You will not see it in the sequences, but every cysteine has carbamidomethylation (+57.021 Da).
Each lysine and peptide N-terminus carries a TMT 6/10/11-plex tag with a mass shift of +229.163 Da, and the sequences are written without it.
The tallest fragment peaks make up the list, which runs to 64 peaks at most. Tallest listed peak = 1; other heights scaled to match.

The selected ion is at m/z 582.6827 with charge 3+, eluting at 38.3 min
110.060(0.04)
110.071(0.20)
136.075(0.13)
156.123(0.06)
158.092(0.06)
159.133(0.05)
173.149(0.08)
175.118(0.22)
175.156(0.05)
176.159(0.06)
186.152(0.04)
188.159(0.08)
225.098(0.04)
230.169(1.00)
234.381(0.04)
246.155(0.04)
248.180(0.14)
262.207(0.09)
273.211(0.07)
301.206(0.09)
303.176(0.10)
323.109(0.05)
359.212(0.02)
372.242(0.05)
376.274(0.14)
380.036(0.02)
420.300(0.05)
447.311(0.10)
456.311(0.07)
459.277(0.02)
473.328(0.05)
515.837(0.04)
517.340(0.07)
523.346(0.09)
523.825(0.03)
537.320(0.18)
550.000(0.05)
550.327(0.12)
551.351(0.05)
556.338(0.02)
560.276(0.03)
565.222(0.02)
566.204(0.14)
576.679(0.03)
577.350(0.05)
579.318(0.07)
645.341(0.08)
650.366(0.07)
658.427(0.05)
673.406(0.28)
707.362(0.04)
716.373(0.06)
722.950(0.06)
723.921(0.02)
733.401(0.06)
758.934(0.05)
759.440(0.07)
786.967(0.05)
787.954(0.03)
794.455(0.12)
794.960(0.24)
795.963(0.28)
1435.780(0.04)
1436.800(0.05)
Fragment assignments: 376.274 -> y1 | 447.311 -> y2 | 673.406 -> y4 | 515.837 -> y5^2 | 551.351 -> y6^2 | 301.206 -> b1 | 372.242 -> b2 | 459.277 -> b3 | 645.341 -> b5 | 716.373 -> b6 | 537.320 -> b7^2 | 650.366 -> b9^2 | 273.211 -> a1 | 576.679 -> precursor-H2O^3 | 230.169 -> cleaved tag
ID: AASGEAKPQ(+0.98)AK - confident
PTMs: deamidation on Q9 | Elemental formula: C68[13C]12H135N16[15N]3O23 | Calculated mass: 1745.0292 Da | Matched intensity: 38% | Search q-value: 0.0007 | Precursor neutral mass: 1745.026 Da | Stretches of unproven order: G4-E5, P8-Q9

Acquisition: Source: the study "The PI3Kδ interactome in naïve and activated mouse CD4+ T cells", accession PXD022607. The sample was sourced from Mus musculus. Experimental condition: material: CD4+ T cell blasts; extract: streptavidin affinity purification; mixed: p110δ-AviTag vs control pull-down, unstimulated vs TCR-stimulated. Protease: trypsin. Instrument = Q Exactive Plus; fragmentation = HCD.